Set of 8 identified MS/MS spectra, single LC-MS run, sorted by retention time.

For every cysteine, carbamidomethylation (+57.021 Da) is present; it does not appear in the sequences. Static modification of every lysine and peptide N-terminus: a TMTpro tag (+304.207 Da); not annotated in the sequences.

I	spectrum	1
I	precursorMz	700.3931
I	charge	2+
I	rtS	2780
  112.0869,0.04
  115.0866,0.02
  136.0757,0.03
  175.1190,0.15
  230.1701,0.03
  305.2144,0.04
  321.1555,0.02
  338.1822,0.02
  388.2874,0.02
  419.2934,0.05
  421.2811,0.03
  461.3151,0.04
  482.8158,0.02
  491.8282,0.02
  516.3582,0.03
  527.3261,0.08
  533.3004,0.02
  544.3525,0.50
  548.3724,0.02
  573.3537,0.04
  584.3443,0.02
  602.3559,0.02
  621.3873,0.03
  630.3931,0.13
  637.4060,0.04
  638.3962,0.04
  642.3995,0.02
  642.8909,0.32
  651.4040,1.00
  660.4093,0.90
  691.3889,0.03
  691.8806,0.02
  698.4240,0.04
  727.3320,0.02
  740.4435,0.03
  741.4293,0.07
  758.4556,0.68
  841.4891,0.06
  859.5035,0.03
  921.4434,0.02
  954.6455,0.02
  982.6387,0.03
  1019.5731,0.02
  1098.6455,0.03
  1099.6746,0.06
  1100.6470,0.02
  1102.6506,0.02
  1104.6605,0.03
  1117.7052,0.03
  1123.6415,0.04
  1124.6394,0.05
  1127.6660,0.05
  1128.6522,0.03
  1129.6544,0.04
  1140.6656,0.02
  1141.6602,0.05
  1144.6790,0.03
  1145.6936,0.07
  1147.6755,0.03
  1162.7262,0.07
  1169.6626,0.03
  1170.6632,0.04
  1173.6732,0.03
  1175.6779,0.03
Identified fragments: {"y1 +R": 175.1190, "y2 +Y": 338.1822, "y6": 758.4556, "b1 +R": 461.3151, "y2-NH3": 321.1555, "y6-NH3": 741.4293, "y7-H3PO4": 841.4891, "y7-H2O": 921.4434, "b2-H3PO4": 544.3525, "b6-H3PO4^2": 482.8158, "precursor-H3PO4^2": 651.4040, "precursor-H2O^2": 691.3889, "precursor-NH3^2": 691.8806, "internal PPLL": 421.2811, "internal PPLLY": 584.3443, "R-NH3 immonium": 112.0869, "Y immonium": 136.0757, "intact tag": 305.2144}
Hits:
1. RT(ph)PPLLYR, 98%
Mods: phosphorylation on T2 | Matched intensity: 50% | Cleavage: one end was not made by the enzyme | Order taken from the database: P3-L6

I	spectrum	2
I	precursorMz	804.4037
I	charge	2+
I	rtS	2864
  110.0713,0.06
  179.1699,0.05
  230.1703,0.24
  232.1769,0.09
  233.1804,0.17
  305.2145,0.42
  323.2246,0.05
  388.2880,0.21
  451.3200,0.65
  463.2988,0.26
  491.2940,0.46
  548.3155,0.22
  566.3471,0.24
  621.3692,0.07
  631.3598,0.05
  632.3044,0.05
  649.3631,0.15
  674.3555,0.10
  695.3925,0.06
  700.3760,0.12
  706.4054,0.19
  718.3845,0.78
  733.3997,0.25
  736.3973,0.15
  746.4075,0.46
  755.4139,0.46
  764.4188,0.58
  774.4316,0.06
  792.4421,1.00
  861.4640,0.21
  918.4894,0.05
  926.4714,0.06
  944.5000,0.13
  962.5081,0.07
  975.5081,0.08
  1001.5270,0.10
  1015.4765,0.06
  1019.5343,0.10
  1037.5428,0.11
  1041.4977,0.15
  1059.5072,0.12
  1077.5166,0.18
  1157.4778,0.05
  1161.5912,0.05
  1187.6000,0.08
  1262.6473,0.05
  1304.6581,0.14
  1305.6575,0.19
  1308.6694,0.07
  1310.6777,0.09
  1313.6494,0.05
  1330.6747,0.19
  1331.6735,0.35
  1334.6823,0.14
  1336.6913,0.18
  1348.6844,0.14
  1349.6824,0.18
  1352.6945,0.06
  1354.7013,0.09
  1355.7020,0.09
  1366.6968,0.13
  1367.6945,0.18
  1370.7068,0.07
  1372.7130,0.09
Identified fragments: {"y1 +K": 451.3200, "y2 +D": 566.3471, "y3 +E": 695.3925, "y4 +P": 792.4421, "b1 +W": 491.2940, "b2 +G": 548.3155, "b3 +T": 649.3631, "b7": 1157.4778, "y4-H2O": 774.4316, "y5-H3PO4": 861.4640, "y6-H3PO4": 962.5081, "y7-H3PO4": 1019.5343, "b4-H3PO4": 718.3845, "b7-H3PO4": 1059.5072, "a1": 463.2988, "a3": 621.3692, "precursor-H3PO4^2": 755.4139, "intact tag": 305.2145}
Hits:
1. WGTS(ph)PEDK, 99%
Mods: phosphorylation on S4 | Matched intensity: 46% | Cleavage: one end was not made by the enzyme | Order taken from the database: none

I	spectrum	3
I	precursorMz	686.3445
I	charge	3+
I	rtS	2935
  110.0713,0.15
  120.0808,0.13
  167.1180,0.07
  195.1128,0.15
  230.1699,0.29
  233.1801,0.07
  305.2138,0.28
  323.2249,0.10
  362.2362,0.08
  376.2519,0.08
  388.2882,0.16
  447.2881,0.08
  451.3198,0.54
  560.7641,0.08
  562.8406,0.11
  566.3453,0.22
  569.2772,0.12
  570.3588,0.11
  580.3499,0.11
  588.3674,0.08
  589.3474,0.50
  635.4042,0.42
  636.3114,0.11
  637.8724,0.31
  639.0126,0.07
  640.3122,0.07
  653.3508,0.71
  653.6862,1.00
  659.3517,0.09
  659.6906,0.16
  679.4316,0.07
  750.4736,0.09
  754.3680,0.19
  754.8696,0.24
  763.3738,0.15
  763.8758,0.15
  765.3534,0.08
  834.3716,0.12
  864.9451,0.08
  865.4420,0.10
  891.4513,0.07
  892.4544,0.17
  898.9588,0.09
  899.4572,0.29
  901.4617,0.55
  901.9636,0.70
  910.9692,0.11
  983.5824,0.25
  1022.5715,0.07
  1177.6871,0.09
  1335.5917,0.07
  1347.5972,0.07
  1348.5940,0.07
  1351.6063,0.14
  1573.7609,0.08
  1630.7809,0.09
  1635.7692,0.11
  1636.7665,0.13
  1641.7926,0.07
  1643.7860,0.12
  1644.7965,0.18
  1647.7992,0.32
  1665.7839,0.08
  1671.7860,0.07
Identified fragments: {"y1 +K": 451.3198, "y2 +D": 566.3453, "y3 +I": 679.4316, "y4 +A": 750.4736, "y7^2 +FRA": 562.8406, "b1 +G": 362.2362, "b3 +CN": 636.3114, "b4 +E": 765.3534, "b5-H3PO4": 834.3716, "b7-H3PO4^2": 569.2772, "b9-H3PO4^2": 640.3122, "b11-H3PO4^2": 754.3680, "precursor-H3PO4^3": 653.3508, "F immonium": 120.0808, "intact tag": 305.2138, "precursor-H3PO4^3 13C": 653.6862, "b11-H3PO4^2 13C": 754.8696}
Hits:
1. GCNES(ph)FRAAIDK selected as M+1, 99%
Mods: phosphorylation on S5 | Matched intensity: 36% | Order taken from the database: C2-N3, F6-A8

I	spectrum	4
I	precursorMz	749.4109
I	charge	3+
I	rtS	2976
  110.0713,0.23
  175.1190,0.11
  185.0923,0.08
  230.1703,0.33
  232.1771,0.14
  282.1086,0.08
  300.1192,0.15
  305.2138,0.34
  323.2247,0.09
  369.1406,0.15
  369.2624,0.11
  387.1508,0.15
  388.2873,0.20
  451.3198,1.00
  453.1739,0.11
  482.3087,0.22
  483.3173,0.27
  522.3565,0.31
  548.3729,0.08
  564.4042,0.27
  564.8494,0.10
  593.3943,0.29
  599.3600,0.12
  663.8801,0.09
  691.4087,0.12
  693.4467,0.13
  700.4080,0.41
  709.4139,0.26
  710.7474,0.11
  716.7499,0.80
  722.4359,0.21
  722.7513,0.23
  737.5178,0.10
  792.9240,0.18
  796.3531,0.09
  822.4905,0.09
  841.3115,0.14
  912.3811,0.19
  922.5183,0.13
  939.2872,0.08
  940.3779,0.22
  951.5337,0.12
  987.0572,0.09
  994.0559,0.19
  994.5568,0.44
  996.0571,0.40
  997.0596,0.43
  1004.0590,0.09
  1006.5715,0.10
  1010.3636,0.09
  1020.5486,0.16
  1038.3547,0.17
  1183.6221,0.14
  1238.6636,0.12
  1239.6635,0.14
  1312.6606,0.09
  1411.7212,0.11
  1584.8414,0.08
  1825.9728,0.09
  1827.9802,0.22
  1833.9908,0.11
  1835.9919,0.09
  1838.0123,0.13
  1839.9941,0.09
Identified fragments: {"y1 +K": 451.3198, "y2 +L": 564.4042, "y3 +E": 693.4467, "y4 +E": 822.4905, "y5 +E": 951.5337, "b1 +K": 737.5178, "b1^2": 369.2624, "b3^2 +VE": 483.3173, "b4^2 +Y": 564.8494, "y6-H3PO4": 1020.5486, "y7-H3PO4": 1183.6221, "y8-H3PO4": 1312.6606, "y9-H3PO4": 1411.7212, "b5-H3PO4^2": 599.3600, "b6-H3PO4^2": 663.8801, "b8-H3PO4": 1584.8414, "b8-H3PO4^2": 792.9240, "precursor-H3PO4^3": 716.7499, "intact tag": 305.2138}
Hits:
1. KVEYS(ph)EEELK, 99%
Mods: phosphorylation on S5 | Matched intensity: 35% | Cleavage: one end was not made by the enzyme | Order taken from the database: V2-E3

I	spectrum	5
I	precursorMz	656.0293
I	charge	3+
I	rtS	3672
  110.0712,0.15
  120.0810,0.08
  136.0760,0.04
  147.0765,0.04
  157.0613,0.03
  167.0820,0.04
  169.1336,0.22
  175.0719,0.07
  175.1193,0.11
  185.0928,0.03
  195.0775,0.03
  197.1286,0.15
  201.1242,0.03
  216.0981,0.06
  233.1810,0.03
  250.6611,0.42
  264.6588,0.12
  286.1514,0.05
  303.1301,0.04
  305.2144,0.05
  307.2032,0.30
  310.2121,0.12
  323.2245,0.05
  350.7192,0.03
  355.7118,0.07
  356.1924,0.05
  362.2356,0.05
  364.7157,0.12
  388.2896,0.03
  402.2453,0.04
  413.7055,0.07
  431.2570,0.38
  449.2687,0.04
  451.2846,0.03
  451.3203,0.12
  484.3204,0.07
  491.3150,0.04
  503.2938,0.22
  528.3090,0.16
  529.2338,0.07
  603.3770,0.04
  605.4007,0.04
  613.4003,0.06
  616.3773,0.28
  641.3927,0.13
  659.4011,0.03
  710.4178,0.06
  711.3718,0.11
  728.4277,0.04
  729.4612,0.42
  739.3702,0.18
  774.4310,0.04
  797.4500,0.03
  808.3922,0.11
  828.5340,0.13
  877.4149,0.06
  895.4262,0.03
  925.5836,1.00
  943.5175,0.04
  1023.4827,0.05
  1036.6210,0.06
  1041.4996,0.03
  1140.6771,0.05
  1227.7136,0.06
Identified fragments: {"y1 +R": 175.1193, "y3 +VQ": 402.2453, "y4 +T": 503.2938, "y5 +I": 616.3773, "y6 +L": 729.4612, "y7 +V": 828.5340, "y8 +P": 925.5836, "y10 +SQ": 1140.6771, "y11 +S": 1227.7136, "b1 +G": 362.2356, "b2 +S(ph)": 529.2338, "b4 +PL": 739.3702, "b7 +SSQ": 1041.4996, "y2-NH3": 286.1514, "y9-NH3": 1036.6210, "y13-H2O^2": 710.4178, "b2-H3PO4": 431.2570, "b3-H3PO4": 528.3090, "b4-H3PO4": 641.3927, "b5-H3PO4": 728.4277, "b5-H2O": 808.3922, "b6-H2O": 895.4262, "b7-H3PO4": 943.5175, "b7-H2O": 1023.4827, "a4": 711.3718, "internal SS-CO": 147.0765, "internal SS-H2O": 157.0613, "internal PV-CO": 169.1336, "internal SS": 175.0719, "internal PV": 197.1286, "internal LS": 201.1242, "internal SQ": 216.0981, "internal SSQ": 303.1301, "internal PVL": 310.2121, "intact tag": 305.2144}
Hits:
1. GS(ph)PLSSQPVLITVQR, 99%
Mods: phosphorylation on S2 | Matched intensity: 67% | Cleavage: one end was not made by the enzyme | Order taken from the database: P3-L4, S6-Q7, V13-Q14

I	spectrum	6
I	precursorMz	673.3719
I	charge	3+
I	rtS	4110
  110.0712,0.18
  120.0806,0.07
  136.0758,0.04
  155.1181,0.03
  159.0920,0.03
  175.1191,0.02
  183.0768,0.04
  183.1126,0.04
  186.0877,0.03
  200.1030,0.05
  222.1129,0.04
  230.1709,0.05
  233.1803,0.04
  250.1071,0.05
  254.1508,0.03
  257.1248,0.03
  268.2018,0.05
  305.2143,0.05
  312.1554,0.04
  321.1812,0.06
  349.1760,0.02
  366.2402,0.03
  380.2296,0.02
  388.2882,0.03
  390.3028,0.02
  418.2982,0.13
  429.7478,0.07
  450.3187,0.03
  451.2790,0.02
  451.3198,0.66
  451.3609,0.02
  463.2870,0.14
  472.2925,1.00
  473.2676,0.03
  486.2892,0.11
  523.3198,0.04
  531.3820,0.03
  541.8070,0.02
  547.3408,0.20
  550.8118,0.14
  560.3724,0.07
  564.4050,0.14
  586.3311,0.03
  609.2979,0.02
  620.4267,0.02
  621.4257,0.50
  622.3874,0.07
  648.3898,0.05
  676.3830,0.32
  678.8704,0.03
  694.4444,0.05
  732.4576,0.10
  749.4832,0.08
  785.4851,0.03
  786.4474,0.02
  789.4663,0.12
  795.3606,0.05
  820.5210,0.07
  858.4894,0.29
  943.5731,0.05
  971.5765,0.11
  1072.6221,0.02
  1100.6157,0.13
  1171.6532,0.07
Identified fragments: {"y1 +K": 451.3198, "y2 +I": 564.4050, "y3 +G": 621.4257, "y4 +Q": 749.4832, "y5 +A": 820.5210, "b1 +L": 418.2982, "b2 +E": 547.3408, "b3 +E": 676.3830, "b4 +L": 789.4663, "y4-NH3": 732.4576, "b5-H3PO4": 858.4894, "b6-H3PO4": 971.5765, "b7-H3PO4": 1100.6157, "b8-H3PO4": 1171.6532, "a1": 390.3028, "a3": 648.3898, "internal QG": 186.0877, "internal AQ": 200.1030, "internal AQG": 257.1248, "intact tag": 305.2143}
Hits:
1. LEELS(ph)LEAQGIK, 99%
Mods: phosphorylation on S5 | Matched intensity: 51% | Cleavage: one end was not made by the enzyme | Order taken from the database: S5-E7

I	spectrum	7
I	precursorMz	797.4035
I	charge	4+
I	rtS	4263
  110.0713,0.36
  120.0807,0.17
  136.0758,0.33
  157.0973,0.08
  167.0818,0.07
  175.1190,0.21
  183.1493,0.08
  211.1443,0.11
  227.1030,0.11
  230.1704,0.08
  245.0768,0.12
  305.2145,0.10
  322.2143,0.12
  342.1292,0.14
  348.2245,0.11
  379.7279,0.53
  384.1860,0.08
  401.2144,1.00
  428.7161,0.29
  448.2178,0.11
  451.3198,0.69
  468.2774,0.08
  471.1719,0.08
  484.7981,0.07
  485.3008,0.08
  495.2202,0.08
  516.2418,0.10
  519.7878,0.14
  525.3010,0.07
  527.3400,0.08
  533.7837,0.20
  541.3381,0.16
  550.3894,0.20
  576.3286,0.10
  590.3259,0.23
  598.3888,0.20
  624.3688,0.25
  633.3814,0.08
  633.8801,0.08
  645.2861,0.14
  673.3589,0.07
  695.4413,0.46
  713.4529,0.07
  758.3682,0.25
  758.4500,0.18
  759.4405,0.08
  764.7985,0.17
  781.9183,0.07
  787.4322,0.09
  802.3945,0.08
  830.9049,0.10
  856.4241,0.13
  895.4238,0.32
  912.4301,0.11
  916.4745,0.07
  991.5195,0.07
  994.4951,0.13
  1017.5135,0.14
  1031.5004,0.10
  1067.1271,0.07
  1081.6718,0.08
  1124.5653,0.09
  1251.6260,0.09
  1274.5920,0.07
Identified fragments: {"y1 +R": 175.1190, "y3 +PE": 401.2144, "y4 +D": 516.2418, "y5 +E": 645.2861, "y6 +L": 758.3682, "y7 +H": 895.4238, "y7^2": 448.2178, "y8 +V": 994.4951, "y11 +GSL": 1251.6260, "b4": 856.4241, "b4^2": 428.7161, "b6^2 +PL": 533.7837, "b7^2 +L": 590.3259, "y3-NH3": 384.1860, "b3-H3PO4^2": 322.2143, "b4-H3PO4": 758.4500, "b4-H3PO4^2": 379.7279, "b6-H3PO4^2": 484.7981, "b7-H3PO4": 1081.6718, "b7-H3PO4^2": 541.3381, "b9-H3PO4^2": 633.3814, "b9-H2O^2": 673.3589, "internal PL-CO": 183.1493, "internal PL": 211.1443, "internal PE": 227.1030, "internal ED": 245.0768, "internal PED": 342.1292, "internal PEDE": 471.1719, "internal HLED": 495.2202, "H immonium": 110.0713, "intact tag": 305.2145, "b6-H3PO4^2 13C": 485.3008, "b9-H3PO4^2 13C": 633.8801}
Hits:
1. RLS(ph)DPLLPSPEDETGSLVHLEDPER selected as M+1, 99%
Mods: phosphorylation on S3 | Matched intensity: 57% | Order taken from the database: R1-D4, P5-L6, P8-T14, G15-L17, P23-E24

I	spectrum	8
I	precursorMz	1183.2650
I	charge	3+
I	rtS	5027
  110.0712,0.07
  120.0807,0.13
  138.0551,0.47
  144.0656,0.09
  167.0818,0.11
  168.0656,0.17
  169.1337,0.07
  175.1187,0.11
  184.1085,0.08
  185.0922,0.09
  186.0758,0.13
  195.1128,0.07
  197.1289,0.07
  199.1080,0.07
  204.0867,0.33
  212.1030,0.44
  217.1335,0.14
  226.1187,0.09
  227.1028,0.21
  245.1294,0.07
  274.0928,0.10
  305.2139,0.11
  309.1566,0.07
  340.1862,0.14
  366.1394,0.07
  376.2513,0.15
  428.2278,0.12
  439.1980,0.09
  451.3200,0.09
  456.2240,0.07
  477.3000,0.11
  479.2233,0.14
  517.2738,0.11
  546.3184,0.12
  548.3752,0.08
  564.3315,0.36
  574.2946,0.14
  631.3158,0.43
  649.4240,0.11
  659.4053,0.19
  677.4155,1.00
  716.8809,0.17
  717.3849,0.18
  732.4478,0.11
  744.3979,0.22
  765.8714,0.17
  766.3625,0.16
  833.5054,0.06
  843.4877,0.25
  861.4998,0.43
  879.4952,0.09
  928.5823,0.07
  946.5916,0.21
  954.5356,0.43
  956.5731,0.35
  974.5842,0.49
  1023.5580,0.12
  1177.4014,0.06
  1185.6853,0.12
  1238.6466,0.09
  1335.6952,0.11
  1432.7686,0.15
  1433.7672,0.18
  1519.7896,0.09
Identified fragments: {"y1 +R": 175.1187, "y5": 517.2738, "y6 +G": 574.2946, "y7 +G": 631.3158, "y8 +L": 744.3979, "y10 +PI": 954.5356, "y15^2": 765.8714, "b1 +A": 376.2513, "b2 +T": 477.3000, "b3 +S": 564.3315, "b4 +L": 677.4155, "b6 +PS": 861.4998, "b7 +I": 974.5842, "b9 +PN": 1185.6853, "y11-H3PO4": 1023.5580, "y13-H3PO4": 1238.6466, "y14-H3PO4": 1335.6952, "y15-H3PO4^2": 716.8809, "y16-H3PO4": 1519.7896, "b3-H2O": 546.3184, "b4-H2O": 659.4053, "b6-H2O": 843.4877, "b7-H2O": 956.5731, "a4": 649.4240, "a6": 833.5054, "a7": 946.5916, "internal PS-H2O": 167.0818, "internal PN-CO": 184.1085, "internal PS": 185.0922, "internal PP": 195.1128, "internal PE-CO": 199.1080, "internal PN": 212.1030, "internal PF-CO": 217.1335, "internal PE": 227.1028, "internal PF": 245.1294, "internal PNP": 309.1566, "internal PEL": 340.1862, "internal PNPF": 456.2240, "F immonium": 120.0807, "intact tag": 305.2139, "y15-H3PO4^2 13C": 717.3849}
Hits:
1. ATSLPSIPNPFPELCSPPSQS(ph)PILGGPSSAR selected as M+2, 95%
Mods: phosphorylation on S21 | Matched intensity: 73% | Order taken from the database: P5-S6, P8-N9, P10-S16, P17-S21, P22-I23, P27-A30

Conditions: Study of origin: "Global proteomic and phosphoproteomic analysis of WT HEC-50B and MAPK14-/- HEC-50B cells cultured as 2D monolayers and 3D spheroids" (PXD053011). The biological material was derived from Homo sapiens. Sample details: strain: HEC-50B; material: cells; time: 12 days culture; extract: phosphopeptides (Fe-NTA enrichment); mixed conditions: wild type and MAPK14 knockout, 2D monolayer and 3D spheroid; fraction: 1. Proteins were subjected to digestion with trypsin. Data were collected with HCD fragmentation on Orbitrap Exploris 480.